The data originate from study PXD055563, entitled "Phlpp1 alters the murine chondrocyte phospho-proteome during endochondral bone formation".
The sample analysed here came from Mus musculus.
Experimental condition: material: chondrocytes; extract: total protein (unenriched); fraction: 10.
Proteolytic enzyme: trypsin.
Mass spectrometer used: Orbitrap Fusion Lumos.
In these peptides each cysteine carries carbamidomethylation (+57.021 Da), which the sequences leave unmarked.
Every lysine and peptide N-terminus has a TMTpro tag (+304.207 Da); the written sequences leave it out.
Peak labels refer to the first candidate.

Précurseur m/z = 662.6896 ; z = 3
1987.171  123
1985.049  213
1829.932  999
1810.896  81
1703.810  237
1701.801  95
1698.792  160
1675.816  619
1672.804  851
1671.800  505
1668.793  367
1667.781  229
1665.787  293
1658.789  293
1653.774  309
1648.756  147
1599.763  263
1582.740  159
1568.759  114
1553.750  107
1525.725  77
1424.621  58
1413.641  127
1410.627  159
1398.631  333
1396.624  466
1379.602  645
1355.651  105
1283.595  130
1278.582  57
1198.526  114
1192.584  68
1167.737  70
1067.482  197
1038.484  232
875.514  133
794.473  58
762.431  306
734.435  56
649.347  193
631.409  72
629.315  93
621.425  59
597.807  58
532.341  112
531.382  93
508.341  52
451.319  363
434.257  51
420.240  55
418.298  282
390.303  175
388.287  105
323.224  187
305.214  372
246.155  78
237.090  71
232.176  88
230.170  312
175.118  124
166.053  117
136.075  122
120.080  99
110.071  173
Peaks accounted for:
ion	m/z
imm(Y)	136.075
intact tag	305.214
a1	390.303
b1	418.298
y1	451.319
b2	532.341
b3	631.409
b4	794.473
y8	1192.584
y9	1355.651
y11	1568.759
Possible sequences:
- INVYYNEAAGNK plus a sodium ion in place of a proton (+21.982 Da), site not determined - low